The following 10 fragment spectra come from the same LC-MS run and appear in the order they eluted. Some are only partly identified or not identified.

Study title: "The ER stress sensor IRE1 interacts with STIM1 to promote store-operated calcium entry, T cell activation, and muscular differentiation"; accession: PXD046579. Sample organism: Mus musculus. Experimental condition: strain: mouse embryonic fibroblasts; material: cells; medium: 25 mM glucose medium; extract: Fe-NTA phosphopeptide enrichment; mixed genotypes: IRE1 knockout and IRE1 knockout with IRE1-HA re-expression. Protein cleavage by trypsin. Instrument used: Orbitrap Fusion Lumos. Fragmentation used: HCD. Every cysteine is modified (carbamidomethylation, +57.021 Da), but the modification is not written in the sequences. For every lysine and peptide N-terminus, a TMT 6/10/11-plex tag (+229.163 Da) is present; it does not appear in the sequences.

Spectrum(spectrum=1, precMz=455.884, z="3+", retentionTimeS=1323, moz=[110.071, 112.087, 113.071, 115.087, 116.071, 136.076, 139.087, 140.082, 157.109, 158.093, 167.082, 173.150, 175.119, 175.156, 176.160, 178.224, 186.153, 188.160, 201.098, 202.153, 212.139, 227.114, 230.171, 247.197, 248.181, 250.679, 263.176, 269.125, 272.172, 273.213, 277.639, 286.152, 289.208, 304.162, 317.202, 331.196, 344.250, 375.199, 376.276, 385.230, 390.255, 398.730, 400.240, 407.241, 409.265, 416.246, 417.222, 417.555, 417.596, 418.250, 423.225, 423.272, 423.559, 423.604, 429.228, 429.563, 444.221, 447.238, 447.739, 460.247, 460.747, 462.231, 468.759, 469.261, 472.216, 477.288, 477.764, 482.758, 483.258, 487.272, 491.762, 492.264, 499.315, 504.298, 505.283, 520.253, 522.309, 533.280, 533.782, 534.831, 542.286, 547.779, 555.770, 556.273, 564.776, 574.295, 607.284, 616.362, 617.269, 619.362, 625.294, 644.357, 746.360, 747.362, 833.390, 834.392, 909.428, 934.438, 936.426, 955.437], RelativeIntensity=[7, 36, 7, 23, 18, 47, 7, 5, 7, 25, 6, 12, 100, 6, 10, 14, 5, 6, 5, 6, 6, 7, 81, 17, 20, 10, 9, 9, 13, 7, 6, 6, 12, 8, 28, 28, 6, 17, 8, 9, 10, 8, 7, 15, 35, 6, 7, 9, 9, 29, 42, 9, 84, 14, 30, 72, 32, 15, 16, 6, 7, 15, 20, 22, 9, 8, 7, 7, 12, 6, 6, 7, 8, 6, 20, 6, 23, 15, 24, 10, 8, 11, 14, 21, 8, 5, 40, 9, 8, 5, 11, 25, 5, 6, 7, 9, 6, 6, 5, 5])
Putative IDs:
#1 STSRYS[+79.9663]AER (99%)
Modified residues: phosphorylation on S6 | Calculated monoisotopic mass: 1364.6288 Da | Bond coverage: 7 of 8 | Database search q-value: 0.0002 | Protein: BCLAF1 and THRAP3 family member 3 (Bclaf3, A2AG58) | Measured neutral mass: 1364.630 Da | Order not shown by the fragments: Y5-S6
Peak identities:
175.12 → y1 +R
304.16 → y2 +E
375.20 → y3 +A
317.20 → b1 +S
418.25 → b2 +T
505.28 → b3 +S
331.20 → b4²⁺ +R
157.11 → y1-H2O
158.09 → y1-NH3
286.15 → y2-H2O
444.22 → y4-H3PO4
607.28 → y5-H3PO4
400.24 → b2-H2O
487.27 → b3-H2O
644.36 → b4-NH3
447.24 → b6-H3PO4²⁺
482.76 → b7-H3PO4²⁺
289.21 → a1
390.26 → a2
477.29 → a3
423.23 → prec-H3PO4³⁺
112.09 → R-NH3 immonium
136.08 → Y immonium
230.17 → whole tag
447.74 → b6-H3PO4²⁺ M+1

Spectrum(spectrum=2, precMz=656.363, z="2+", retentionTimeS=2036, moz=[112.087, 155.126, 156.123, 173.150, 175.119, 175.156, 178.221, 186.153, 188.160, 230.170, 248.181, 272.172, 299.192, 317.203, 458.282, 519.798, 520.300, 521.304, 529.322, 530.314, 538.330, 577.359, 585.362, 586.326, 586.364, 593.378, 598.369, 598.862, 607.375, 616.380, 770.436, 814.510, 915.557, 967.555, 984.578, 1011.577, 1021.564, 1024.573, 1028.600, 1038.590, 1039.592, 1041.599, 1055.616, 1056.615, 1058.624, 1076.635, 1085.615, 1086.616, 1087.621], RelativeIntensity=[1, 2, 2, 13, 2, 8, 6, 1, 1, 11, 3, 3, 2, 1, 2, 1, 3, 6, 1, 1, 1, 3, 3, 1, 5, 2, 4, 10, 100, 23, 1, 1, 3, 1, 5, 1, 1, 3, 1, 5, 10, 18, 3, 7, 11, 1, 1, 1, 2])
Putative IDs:
#1 S[+79.9663]TGGKAPR (98%)
Modified residues: phosphorylation on S1 | Calculated monoisotopic mass: 1310.7113 Da | Bond coverage: 4 of 7 | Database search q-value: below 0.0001 | Measured neutral mass: 1310.711 Da | Order not shown by the fragments: G3-A6
Peak identities:
175.12 → y1 +R
272.17 → y2 +P
814.51 → y6
915.56 → y7 +T
458.28 → y7²⁺
607.38 → prec-H3PO4²⁺
112.09 → R-NH3 immonium
230.17 → whole tag

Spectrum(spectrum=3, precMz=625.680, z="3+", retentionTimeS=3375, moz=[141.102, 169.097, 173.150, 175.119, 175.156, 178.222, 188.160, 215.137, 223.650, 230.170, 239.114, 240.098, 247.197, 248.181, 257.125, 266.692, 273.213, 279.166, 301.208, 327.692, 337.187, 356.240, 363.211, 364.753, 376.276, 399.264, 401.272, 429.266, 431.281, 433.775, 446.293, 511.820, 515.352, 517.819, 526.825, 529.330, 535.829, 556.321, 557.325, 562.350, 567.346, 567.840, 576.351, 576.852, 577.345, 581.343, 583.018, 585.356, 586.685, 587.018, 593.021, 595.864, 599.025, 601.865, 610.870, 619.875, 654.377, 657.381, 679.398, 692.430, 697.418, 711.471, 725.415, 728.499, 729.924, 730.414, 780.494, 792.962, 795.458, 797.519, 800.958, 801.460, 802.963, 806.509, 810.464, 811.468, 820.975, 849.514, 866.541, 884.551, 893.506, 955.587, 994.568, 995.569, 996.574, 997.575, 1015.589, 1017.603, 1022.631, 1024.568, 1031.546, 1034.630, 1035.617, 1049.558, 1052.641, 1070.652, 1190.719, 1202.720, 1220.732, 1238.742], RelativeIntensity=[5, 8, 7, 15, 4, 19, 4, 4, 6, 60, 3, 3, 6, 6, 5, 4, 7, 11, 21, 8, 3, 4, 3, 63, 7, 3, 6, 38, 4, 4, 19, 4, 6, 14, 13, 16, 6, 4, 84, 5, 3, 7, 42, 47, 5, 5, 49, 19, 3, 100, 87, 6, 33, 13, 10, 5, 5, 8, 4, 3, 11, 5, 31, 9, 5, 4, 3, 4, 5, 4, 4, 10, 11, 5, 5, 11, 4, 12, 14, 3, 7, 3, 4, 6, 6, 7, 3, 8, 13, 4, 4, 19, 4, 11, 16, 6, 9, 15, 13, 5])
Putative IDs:
#1 AQQPAPASS[+79.9663]PVKR (98%)
Modified residues: phosphorylation on S9 | Calculated monoisotopic mass: 1874.0181 Da | Bond coverage: 9 of 12 | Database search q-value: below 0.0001 | Protein: Myocardin-related transcription factor A (Mrtfa, Q8K4J6) | Measured neutral mass: 1874.018 Da | Order not shown by the fragments: P6-A7, S8-S9, P10-V11
Peak identities:
175.12 → y1 +R
266.69 → y2²⁺ +K
728.50 → y4 +PV
364.75 → y4²⁺
301.21 → b1 +A
429.27 → b2 +Q
557.33 → b3 +Q
654.38 → b4 +P
725.42 → b5 +A
893.51 → b7 +PA
515.35 → y2-NH3
711.47 → y4-NH3
356.24 → y4-NH3²⁺
797.52 → y5-H3PO4
399.26 → y5-H3PO4²⁺
884.55 → y6-H3PO4
955.59 → y7-H3PO4
1052.64 → y8-H3PO4
526.83 → y8-H3PO4²⁺
1220.73 → y10-H3PO4
610.87 → y10-H3PO4²⁺
1049.56 → b9-H3PO4
273.21 → a1
401.27 → a2
529.33 → a3
697.42 → a5
593.02 → prec-H3PO4³⁺
337.19 → int PAPA
230.17 → whole tag

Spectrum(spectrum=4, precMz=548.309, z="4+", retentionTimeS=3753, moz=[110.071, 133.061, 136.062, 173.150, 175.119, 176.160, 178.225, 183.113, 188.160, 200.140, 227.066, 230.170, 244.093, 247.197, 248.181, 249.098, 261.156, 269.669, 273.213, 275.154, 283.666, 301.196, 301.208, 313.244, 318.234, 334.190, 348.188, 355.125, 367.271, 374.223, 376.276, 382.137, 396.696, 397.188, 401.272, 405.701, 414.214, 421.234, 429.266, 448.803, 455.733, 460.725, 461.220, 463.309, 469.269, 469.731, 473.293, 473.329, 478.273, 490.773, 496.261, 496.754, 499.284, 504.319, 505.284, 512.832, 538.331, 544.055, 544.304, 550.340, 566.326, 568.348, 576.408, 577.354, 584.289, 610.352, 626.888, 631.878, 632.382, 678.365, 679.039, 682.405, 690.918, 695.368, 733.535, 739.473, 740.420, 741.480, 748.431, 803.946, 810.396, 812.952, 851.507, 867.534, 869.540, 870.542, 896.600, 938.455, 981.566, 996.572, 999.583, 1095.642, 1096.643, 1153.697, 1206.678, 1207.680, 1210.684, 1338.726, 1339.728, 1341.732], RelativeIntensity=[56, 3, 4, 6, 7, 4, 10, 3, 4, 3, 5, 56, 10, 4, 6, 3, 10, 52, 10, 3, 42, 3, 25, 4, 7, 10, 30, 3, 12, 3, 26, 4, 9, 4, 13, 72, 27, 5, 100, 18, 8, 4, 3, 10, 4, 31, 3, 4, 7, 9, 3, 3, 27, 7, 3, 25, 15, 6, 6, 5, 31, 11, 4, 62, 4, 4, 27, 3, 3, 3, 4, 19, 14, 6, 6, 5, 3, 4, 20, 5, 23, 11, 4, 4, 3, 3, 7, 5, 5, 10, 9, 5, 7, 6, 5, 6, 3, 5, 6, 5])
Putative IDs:
#1 AQHEDQVEQYKK (99%)
Modified residues: only the fixed ones | Calculated monoisotopic mass: 2189.2049 Da | Bond coverage: 11 of 11 | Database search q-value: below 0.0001 | Protein: Prelamin-A/C (Lmna, P48678) | Measured neutral mass: 2189.207 Da | Order not shown by the fragments: none
Peak identities:
376.28 → y1 +K
733.54 → y2 +K
367.27 → y2²⁺
896.60 → y3 +Y
448.80 → y3²⁺
512.83 → y4²⁺ +Q
1153.70 → y5 +E
577.35 → y5²⁺
626.89 → y6²⁺ +V
690.92 → y7²⁺ +Q
748.43 → y8²⁺ +D
499.28 → y8³⁺
812.95 → y9²⁺ +E
301.21 → b1 +A
429.27 → b2 +Q
566.33 → b3 +H
283.67 → b3²⁺
695.37 → b4 +E
348.19 → b4²⁺
810.40 → b5 +D
405.70 → b5²⁺
938.46 → b6 +Q
469.73 → b6²⁺
504.32 → y4-NH3²⁺
568.35 → y5-H2O²⁺
682.41 → y7-NH3²⁺
803.95 → y9-H2O²⁺
275.15 → b3-NH3²⁺
396.70 → b5-H2O²⁺
397.19 → b5-NH3²⁺
460.73 → b6-H2O²⁺
461.22 → b6-NH3²⁺
273.21 → a1
401.27 → a2
538.33 → a3
544.06 → prec-NH3⁴⁺
244.09 → int DQ
382.14 → int HED
110.07 → H immonium
230.17 → whole tag
544.30 → prec-NH3⁴⁺ M+1

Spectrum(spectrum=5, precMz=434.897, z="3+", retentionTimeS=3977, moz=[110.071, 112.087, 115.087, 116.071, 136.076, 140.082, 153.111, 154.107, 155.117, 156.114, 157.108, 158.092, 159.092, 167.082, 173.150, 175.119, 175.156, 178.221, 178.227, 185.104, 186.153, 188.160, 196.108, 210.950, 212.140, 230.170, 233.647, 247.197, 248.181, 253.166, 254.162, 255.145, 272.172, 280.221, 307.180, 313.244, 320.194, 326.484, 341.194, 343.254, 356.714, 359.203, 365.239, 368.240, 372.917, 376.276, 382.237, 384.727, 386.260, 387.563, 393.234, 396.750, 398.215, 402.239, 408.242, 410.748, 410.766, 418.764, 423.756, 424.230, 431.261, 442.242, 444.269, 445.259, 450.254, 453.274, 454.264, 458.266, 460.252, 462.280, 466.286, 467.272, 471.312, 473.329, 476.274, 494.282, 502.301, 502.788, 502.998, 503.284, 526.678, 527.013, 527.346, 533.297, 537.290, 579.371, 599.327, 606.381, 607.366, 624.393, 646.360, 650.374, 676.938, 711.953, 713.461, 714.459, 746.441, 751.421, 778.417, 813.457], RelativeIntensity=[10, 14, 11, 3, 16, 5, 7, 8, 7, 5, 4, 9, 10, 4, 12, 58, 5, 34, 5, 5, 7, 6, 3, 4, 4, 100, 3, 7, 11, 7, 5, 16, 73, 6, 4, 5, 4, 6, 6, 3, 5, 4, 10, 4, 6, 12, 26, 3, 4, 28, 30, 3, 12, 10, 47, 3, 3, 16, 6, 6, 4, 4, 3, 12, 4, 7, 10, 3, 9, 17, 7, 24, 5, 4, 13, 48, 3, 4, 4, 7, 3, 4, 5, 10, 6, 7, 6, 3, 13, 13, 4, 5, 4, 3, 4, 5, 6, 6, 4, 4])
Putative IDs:
#1 YTLRTS[+79.9663]PR (85%)
#2 YTLRT[+79.9663]SPR (10%)
Modified residues: phosphorylation on S6 | Calculated monoisotopic mass: 1301.6696 Da | Bond coverage: 6 of 7 | Protein: ZZ-type zinc finger-containing protein 3 (Zzz3, Q6KAQ7) | Measured neutral mass: 1301.669 Da | Order not shown by the fragments: T5-S6
Peak identities (best match):
175.12 → y1 +R
272.17 → y2 +P
393.23 → b1 +Y
494.28 → b2 +T
607.37 → b3 +L
382.24 → b4²⁺ +R
157.11 → y1-H2O
158.09 → y1-NH3
254.16 → y2-H2O
255.15 → y2-NH3
341.19 → y3-H3PO4
442.24 → y4-H3PO4
476.27 → b2-H2O
746.44 → b4-NH3
423.76 → b5-H2O²⁺
467.27 → b6-H3PO4²⁺
365.24 → a1
466.29 → a2
579.37 → a3
402.24 → prec-H3PO4³⁺
112.09 → R-NH3 immonium
136.08 → Y immonium
230.17 → whole tag

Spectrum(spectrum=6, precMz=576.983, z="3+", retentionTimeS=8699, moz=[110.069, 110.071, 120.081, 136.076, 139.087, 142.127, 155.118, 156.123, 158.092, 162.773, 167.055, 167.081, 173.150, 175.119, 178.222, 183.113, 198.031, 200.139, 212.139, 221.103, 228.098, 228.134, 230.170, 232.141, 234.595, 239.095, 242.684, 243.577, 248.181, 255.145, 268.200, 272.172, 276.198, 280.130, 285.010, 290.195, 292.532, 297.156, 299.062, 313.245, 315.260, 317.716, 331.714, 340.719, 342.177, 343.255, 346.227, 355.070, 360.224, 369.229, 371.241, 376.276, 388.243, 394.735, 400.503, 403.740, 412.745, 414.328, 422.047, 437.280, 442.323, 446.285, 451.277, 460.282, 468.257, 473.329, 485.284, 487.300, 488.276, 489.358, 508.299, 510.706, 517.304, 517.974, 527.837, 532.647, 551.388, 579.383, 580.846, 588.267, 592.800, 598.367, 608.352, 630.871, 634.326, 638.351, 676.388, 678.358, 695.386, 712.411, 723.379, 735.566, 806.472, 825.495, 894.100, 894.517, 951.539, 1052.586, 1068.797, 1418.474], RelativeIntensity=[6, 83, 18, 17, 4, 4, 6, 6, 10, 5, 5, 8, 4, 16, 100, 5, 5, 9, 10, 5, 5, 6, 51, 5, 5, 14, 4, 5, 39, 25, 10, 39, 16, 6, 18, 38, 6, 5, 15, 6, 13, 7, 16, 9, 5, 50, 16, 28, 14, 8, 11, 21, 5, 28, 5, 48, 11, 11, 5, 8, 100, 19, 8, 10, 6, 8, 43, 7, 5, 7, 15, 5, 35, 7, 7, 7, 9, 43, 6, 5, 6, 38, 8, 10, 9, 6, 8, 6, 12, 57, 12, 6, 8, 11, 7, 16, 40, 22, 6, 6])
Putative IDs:
#1 LVHTGS[+79.9663]LNINVPR (98%)
Modified residues: phosphorylation on S6 | Calculated monoisotopic mass: 1727.9287 Da | Bond coverage: 12 of 12 | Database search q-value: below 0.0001 | Protein: 3',5'-cyclic-AMP phosphodiesterase 4A (Pde4a, O89084) | Measured neutral mass: 1727.927 Da | Order not shown by the fragments: none
Peak identities:
175.12 → y1 +R
272.17 → y2 +P
371.24 → y3 +V
485.28 → y4 +N
598.37 → y5 +I
712.41 → y6 +N
825.50 → y7 +L
343.26 → b1 +L
442.32 → b2 +V
579.38 → b3 +H
290.20 → b3²⁺
340.72 → b4²⁺ +T
369.23 → b5²⁺ +G
158.09 → y1-NH3
255.15 → y2-NH3
468.26 → y4-NH3
695.39 → y6-NH3
894.52 → y8-H3PO4
951.54 → y9-H3PO4
1052.59 → y10-H3PO4
331.71 → b4-H2O²⁺
360.22 → b5-H2O²⁺
806.47 → b6-H3PO4
403.74 → b6-H3PO4²⁺
460.28 → b7-H3PO4²⁺
517.30 → b8-H3PO4²⁺
630.87 → b10-H3PO4²⁺
315.26 → a1
414.33 → a2
551.39 → a3
200.14 → int LN-CO
228.13 → int LN
342.18 → int NIN
110.07 → H immonium
230.17 → whole tag

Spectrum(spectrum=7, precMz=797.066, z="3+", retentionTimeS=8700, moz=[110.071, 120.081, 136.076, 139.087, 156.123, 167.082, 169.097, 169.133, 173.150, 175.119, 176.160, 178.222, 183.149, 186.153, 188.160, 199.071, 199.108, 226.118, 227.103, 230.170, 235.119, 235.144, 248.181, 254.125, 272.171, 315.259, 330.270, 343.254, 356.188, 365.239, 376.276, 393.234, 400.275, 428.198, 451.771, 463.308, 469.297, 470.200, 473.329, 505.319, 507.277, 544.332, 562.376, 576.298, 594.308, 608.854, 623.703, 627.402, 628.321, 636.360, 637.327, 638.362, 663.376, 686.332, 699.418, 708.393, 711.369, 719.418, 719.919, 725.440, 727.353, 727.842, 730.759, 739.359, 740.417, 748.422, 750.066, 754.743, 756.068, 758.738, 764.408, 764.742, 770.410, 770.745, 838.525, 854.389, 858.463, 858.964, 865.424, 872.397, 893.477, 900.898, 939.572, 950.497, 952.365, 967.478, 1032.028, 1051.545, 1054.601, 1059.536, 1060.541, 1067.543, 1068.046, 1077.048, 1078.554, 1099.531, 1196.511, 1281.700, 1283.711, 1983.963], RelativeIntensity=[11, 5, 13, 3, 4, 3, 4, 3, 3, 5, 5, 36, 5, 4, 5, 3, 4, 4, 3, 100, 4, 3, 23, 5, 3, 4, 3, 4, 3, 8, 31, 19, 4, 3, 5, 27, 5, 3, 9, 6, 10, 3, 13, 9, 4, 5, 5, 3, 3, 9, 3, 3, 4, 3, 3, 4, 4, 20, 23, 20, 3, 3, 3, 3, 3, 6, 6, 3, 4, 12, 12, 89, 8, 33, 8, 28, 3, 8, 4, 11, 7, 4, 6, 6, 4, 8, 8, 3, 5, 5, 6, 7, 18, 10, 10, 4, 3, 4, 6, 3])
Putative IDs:
#1 YNS[+79.9663]YDINRDTLYVSK (99%)
Modified residues: phosphorylation on S3 | Calculated monoisotopic mass: 2388.1768 Da | Bond coverage: 11 of 14 | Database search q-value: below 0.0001 | Protein: DENN domain-containing protein 5B (Dennd5b, A2RSQ0) | Measured neutral mass: 2388.176 Da | Order not shown by the fragments: Y4-D5, I6-R8
Peak identities:
376.28 → y1 +K
463.31 → y2 +S
562.38 → y3 +V
725.44 → y4 +Y
838.53 → y5 +L
939.57 → y6 +T
1054.60 → y7 +D
719.42 → y10²⁺ +INR
858.46 → y12²⁺ +YD
393.23 → b1 +Y
507.28 → b2 +N
952.37 → b5 +S[+79.9663]YD
576.30 → b3-H3PO4
739.36 → b4-H3PO4
854.39 → b5-H3PO4
967.48 → b6-H3PO4
727.35 → b10-H3PO4²⁺
865.42 → b12-H3PO4²⁺
365.24 → a1
764.41 → prec-H3PO4³⁺
136.08 → Y immonium
230.17 → whole tag
719.92 → y10²⁺ M+1

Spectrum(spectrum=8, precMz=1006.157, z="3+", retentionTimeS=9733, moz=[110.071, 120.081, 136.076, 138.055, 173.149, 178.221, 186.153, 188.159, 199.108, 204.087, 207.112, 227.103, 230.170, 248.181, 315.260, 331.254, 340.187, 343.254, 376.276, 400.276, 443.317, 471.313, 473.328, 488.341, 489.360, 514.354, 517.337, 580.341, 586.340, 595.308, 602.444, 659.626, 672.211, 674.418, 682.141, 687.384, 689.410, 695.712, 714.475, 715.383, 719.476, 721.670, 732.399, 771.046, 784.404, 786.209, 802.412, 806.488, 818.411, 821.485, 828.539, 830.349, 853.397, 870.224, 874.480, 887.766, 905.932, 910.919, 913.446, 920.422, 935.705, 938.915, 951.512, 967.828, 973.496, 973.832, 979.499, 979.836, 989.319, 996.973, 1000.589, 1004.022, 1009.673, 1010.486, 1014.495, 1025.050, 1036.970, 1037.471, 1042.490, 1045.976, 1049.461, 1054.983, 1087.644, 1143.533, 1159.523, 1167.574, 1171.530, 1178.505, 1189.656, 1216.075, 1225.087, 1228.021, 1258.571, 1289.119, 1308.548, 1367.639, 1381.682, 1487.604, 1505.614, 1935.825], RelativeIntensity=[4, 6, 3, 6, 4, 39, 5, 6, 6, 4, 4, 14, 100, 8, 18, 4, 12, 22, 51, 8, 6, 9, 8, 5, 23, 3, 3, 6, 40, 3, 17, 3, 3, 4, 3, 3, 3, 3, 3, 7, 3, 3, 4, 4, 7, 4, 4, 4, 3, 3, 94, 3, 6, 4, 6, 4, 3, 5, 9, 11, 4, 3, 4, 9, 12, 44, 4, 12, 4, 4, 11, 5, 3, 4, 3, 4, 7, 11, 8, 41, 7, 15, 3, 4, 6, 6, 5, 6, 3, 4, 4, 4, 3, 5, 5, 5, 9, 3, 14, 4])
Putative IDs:
#1 LGADES[+79.9663]EEEGRSFSNVGDPEIIK (95%)
Modified residues: phosphorylation on S6 | Calculated monoisotopic mass: 3015.4480 Da | Bond coverage: 11 of 22 | Protein: Nardilysin (Nrdc, Q8BHG1) | Measured neutral mass: 3015.449 Da | Order not shown by the fragments: S6-E9, G10-V16, G17-D18, P19-E20
Peak identities:
376.28 → y1 +K
489.36 → y2 +I
602.44 → y3 +I
828.54 → y5 +PE
1000.59 → y7 +GD
874.48 → y14²⁺
1216.08 → y19²⁺
343.25 → b1 +L
400.28 → b2 +G
471.31 → b3 +A
586.34 → b4 +D
715.38 → b5 +E
784.40 → b6-H3PO4
913.45 → b7-H3PO4
1042.49 → b8-H3PO4
1171.53 → b9-H3PO4
853.40 → b14-H3PO4²⁺
1045.98 → b18-H3PO4²⁺
315.26 → a1
443.32 → a3
687.38 → a5
973.50 → prec-H3PO4³⁺
199.11 → int PE-CO
227.10 → int PE
340.19 → int PEI
120.08 → F immonium
230.17 → whole tag

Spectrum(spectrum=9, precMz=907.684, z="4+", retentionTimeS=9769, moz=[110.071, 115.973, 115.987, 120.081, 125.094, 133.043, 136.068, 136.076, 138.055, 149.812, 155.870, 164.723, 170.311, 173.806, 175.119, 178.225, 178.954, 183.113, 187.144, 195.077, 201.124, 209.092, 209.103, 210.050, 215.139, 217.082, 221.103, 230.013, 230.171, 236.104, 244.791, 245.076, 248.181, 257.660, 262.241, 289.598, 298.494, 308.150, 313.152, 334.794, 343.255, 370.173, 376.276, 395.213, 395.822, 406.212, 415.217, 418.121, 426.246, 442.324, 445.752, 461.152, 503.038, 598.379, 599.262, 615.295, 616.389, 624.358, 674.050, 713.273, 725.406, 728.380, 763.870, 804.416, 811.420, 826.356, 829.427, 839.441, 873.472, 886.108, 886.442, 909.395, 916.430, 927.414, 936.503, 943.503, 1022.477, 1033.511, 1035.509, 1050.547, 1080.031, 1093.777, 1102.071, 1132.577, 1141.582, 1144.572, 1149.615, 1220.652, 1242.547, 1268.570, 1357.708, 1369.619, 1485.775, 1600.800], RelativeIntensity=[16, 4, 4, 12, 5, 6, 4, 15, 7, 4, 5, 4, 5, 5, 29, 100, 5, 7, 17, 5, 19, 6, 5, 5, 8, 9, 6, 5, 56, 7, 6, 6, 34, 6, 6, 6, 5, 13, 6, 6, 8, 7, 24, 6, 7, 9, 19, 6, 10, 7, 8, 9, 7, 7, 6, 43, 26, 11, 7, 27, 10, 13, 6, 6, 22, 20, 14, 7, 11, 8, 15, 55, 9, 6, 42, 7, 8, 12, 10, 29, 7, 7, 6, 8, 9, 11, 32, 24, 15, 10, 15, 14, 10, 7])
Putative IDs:
#1 S[+79.9663]NSDITISDIDTEDVLDQHAVNPNTGAALHR (60%)
#2 SNS[+79.9663]DITISDIDTEDVLDQHAVNPNTGAALHR (40%)
Protein: Signal-induced proliferation-associated 1-like protein 2 (Sipa1l2, Q80TE4) | Measured neutral mass: 3626.707 Da
Peak identities (best match):
175.12 → y1 +R
624.36 → y6
725.41 → y7 +T
936.50 → y9 +PN
1050.55 → y10 +N
1149.62 → y11 +V
1220.65 → y12 +A
1357.71 → y13 +H
1485.78 → y14 +Q
1600.80 → y15 +D
713.27 → b4
826.36 → b5 +I
1242.55 → b9
1033.51 → y10-NH3
615.30 → b4-H3PO4
728.38 → b5-H3PO4
829.43 → b6-H3PO4
909.40 → b6-H2O
1022.48 → b7-H2O
1144.57 → b9-H3PO4
313.15 → int PNT
370.17 → int PNTG
461.15 → int DTED
110.07 → H immonium
230.17 → whole tag

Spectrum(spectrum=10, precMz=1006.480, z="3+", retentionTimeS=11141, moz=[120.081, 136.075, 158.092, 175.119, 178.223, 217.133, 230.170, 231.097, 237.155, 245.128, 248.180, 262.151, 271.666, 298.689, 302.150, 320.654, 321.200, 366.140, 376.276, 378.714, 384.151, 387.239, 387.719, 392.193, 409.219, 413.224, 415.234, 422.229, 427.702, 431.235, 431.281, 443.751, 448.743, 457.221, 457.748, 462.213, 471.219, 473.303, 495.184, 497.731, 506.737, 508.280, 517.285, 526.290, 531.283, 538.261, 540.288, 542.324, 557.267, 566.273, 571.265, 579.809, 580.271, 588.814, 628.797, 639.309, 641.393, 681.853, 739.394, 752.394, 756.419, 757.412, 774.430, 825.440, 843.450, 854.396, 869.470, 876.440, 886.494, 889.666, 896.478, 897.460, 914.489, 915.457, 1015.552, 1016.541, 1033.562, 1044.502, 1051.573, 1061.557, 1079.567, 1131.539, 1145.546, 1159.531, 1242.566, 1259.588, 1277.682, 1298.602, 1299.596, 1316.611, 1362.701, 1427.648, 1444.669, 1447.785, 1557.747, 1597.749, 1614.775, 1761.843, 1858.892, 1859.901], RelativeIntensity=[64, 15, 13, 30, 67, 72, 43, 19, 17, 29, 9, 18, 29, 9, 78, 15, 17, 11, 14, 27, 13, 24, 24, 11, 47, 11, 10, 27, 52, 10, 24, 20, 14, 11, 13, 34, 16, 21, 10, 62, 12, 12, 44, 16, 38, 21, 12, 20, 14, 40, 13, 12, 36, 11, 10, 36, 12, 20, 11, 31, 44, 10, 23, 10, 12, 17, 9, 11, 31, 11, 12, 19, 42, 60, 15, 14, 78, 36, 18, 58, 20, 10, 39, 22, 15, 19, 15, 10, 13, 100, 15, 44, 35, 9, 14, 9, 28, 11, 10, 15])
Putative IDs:
#1 SRS[+79.9663]VDSAFPFGLQGNTEYLTEFSR (98%)
Modified residues: phosphorylation on S3 | Calculated monoisotopic mass: 3016.4171 Da | Bond coverage: 21 of 23 | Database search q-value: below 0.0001 | Protein: Cingulin-like protein 1 (Cgnl1, Q6AW69) | Measured neutral mass: 3016.418 Da | Order not shown by the fragments: S1-R2, V4-D5
Peak identities:
175.12 → y1 +R
262.15 → y2 +S
409.22 → y3 +F
538.26 → y4 +E
639.31 → y5 +T
752.39 → y6 +L
915.46 → y7 +Y
1044.50 → y8 +E
1145.55 → y9 +T
1259.59 → y10 +N
1316.61 → y11 +G
1444.67 → y12 +Q
1557.75 → y13 +L
1614.78 → y14 +G
1761.84 → y15 +F
1858.89 → y16 +P
473.30 → b2 +SR
237.16 → b2²⁺
320.65 → b3²⁺ +S[+79.9663]
854.40 → b5 +VD
427.70 → b5²⁺
471.22 → b6²⁺ +S
506.74 → b7²⁺ +A
1159.53 → b8 +F
580.27 → b8²⁺
628.80 → b9²⁺ +P
158.09 → y1-NH3
392.19 → y3-NH3
1242.57 → y10-NH3
1298.60 → y11-H2O
1299.60 → y11-NH3
1427.65 → y12-NH3
1597.75 → y14-NH3
542.32 → b3-H3PO4
271.67 → b3-H3PO4²⁺
641.39 → b4-H3PO4
321.20 → b4-H3PO4²⁺
756.42 → b5-H3PO4
378.71 → b5-H3PO4²⁺
843.45 → b6-H3PO4
422.23 → b6-H3PO4²⁺
462.21 → b6-H2O²⁺
914.49 → b7-H3PO4
457.75 → b7-H3PO4²⁺
497.73 → b7-H2O²⁺
1061.56 → b8-H3PO4
531.28 → b8-H3PO4²⁺
571.27 → b8-H2O²⁺
579.81 → b9-H3PO4²⁺
1362.70 → b11-H3PO4
681.85 → b11-H3PO4²⁺
1131.54 → a8
217.13 → int FP-CO
231.10 → int TE
245.13 → int FP
302.15 → int PFG
415.23 → int PFGL
120.08 → F immonium
136.08 → Y immonium
230.17 → whole tag
1859.90 → y16 M+1